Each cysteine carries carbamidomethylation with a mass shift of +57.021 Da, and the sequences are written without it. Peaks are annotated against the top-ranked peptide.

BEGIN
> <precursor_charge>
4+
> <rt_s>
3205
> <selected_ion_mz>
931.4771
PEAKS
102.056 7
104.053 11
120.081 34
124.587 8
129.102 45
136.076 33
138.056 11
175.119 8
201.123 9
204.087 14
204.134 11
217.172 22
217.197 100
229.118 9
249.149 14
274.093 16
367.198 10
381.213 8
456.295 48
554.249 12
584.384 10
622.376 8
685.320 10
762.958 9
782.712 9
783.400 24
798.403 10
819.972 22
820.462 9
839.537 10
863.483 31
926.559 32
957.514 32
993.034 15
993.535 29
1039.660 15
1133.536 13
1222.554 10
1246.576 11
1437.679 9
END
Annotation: 456.295 y4; 136.076 imm Y; 957.514 y20^2+; 863.483 y18^2+; 993.535 y21^2+ isotope; 819.972 y17^2+; 993.034 y21^2+; 1039.660 y10; 1133.536 b11; 104.053 imm M; 685.320 b7; 839.537 y8; 584.384 y5; 798.403 b8; 762.958 y15^2+; 175.119 y1
Putative IDs: {"GRDGAIDLGYDLLM(+15.99)TMAGMSGGPM(+15.99)GLAISAALKPALR": "65%", "GRDGAIDLGYDLLMTM(+15.99)AGMSGGPM(+15.99)GLAISAALKPALR": "25%"}
Source protein: Apolipoprotein F (APOF, Q13790) | Protein positions: 214-250 | Protein's organism: Homo sapiens | Neutral mass: 3721.879 Da

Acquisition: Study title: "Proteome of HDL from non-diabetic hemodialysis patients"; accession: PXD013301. organism=Homo sapiens. Sample conditions: material: HDL from plasma; clinical group: hemodialysis, non-diabetic. For digestion, trypsin was used. Acquisition instrument: Q Exactive.